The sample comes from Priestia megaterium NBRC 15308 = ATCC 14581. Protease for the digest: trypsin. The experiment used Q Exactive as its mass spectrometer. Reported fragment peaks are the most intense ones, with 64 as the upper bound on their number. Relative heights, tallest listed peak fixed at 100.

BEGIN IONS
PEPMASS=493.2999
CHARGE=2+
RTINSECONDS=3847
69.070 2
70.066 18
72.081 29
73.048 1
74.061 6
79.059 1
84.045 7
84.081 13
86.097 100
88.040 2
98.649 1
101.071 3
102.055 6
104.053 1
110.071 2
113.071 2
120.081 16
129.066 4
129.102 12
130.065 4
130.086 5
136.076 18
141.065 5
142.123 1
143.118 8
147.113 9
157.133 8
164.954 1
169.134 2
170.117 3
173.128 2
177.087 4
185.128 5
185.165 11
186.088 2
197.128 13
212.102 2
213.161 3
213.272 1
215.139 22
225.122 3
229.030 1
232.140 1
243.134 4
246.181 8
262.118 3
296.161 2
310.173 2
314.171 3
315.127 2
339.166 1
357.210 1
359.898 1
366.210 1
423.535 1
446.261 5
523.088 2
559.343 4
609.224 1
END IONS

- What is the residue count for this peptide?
  It contains 9 residues.

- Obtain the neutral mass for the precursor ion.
  Multiplying (m/z − 1.00728) by 2 gives a neutral mass of 984.585 Da.

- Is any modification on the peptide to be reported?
  Negative.

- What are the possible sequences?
  ELALIAEVK
Confidence: near certain, 99%

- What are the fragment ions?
  V immonium (72.08), E-H2O immonium (84.05), K-NH3 immonium (84.08), L/I immonium (86.10), a1 (102.06), y1-H2O (129.10), y1-NH3 (130.09), y1 (147.11), internal LA-CO (157.13), internal LA (185.13), a2 (215.14), b2-H2O (225.12), b2 (243.13), y2 (246.18), b3-H2O (296.16), b3 (314.17), y3-H2O (357.21), y4 (446.26), y5 (559.34)

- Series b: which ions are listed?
  b2 and b3.

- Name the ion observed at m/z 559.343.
  m/z 559.343: y5, the last 5 residues (IAEVK), charge 1+.

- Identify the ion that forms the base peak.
  The peak at m/z 86.097 is assigned to L/I immonium, which represents the immonium ion of leucine or isoleucine.

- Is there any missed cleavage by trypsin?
  Missed sites: 0.